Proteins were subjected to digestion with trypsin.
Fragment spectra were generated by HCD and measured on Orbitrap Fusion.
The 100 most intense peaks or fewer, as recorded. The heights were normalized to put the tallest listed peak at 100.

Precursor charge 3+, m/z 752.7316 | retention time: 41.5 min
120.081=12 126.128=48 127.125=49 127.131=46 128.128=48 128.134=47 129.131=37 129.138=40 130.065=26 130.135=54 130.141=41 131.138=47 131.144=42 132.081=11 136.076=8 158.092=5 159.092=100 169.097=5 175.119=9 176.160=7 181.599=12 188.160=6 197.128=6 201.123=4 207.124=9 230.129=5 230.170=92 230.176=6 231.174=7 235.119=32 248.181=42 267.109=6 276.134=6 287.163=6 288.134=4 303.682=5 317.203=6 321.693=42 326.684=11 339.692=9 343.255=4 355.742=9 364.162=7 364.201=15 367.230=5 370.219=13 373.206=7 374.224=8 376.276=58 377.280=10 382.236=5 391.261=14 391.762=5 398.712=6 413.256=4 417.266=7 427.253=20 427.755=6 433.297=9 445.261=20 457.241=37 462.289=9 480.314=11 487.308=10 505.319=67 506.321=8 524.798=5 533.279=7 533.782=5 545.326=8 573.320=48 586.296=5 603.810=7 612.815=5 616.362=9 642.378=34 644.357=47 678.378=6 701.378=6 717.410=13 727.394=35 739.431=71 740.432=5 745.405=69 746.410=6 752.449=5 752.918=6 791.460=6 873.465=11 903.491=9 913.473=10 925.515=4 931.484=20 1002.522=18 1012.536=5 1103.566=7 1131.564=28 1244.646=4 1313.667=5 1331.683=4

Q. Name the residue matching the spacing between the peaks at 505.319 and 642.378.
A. A difference of 137.059 is observed; it matches histidine (H), residue mass 137.059.

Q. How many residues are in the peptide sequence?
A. Residues: 16.

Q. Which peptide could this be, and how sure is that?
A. (tmt)-SGAQATWAELSWPHEK(tmt)
ID confidence: 99%
Not ruled out: none found

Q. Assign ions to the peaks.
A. 126.128: reporter, 127.125: reporter, 127.131: reporter, 128.128: reporter, 128.134: reporter, 129.131: reporter, 129.138: reporter, 130.135: reporter, 130.141: reporter, 131.138: reporter, 131.144: reporter, 159.092: Imm-W, 201.123: internal-LS, 207.124: internal-PH-CO, 230.170: whole tag, 231.174: whole tag+i, 235.119: internal-PH, 267.109: internal-HE, 288.134: internal-TW, 317.203: b1, 321.693: y3²⁺, 364.162: internal-PHE, 370.219: y4²⁺, 374.224: b2, 376.276: y1, 377.280: y1+i, 417.266: a3, 427.253: b3-H2O, 445.261: b3, 487.308: y2-H2O, 505.319: y2, 506.321: y2+i, 545.326: a4, 573.320: b4, 616.362: a5, 642.378: y3, 644.357: b5, 717.410: a6, 727.394: b6-H2O, 739.431: y4, 740.432: y4+i, 745.405: b6, 746.410: b6+i, 903.491: a7, 913.473: b7-H2O, 925.515: y5, 931.484: b7, 1002.522: b8, 1012.536: y6, 1103.566: a9, 1131.564: b9, 1244.646: b10, 1313.667: b11-H2O, 1331.683: b11

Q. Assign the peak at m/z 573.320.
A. That peak, m/z 573.320, is b4: the first 4 residues (SGAQ), charge 1+.

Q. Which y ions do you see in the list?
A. y1, y2, y3, y4, y5 and y6.